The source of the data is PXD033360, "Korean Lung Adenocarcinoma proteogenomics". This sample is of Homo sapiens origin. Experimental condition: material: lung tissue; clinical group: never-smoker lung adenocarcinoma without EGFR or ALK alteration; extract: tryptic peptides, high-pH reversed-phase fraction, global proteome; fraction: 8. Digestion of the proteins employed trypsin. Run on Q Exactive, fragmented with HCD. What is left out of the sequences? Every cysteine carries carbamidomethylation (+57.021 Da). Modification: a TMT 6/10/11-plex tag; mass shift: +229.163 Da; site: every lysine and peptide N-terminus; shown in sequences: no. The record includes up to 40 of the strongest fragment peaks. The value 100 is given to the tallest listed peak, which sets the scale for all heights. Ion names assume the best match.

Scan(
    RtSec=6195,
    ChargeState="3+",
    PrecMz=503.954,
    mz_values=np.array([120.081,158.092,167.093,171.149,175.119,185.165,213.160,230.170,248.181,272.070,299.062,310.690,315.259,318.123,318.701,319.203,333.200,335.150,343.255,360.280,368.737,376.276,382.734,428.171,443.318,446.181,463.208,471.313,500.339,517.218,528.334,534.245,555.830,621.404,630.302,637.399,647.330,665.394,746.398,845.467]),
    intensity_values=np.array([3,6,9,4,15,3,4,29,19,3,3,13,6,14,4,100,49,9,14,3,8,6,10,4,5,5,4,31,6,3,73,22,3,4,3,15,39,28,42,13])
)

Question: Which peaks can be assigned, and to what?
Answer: 158.092: y1-NH3 | 175.119: y1 | 185.165: internal-VL-CO | 213.160: internal-VL | 230.170: tag ion | 315.259: a1 | 318.123: y2-NH3 | 333.200: b4 2+ | 335.150: y2 | 343.255: b1 | 382.734: b5 2+ | 443.318: a2 | 446.181: y3-NH3 | 463.208: y3 | 471.313: b2 | 500.339: a3 | 517.218: y4-NH3 | 528.334: b3 | 534.245: y4 | 630.302: y5-NH3 | 637.399: a4 | 647.330: y5 | 665.394: b4 | 746.398: y6 | 845.467: y7

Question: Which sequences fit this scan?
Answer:
#1 LQGHVVLAQCR: very high

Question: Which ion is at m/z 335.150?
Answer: The signal at m/z 335.150 corresponds to y2, namely the last 2 residues (CR), charge 1+.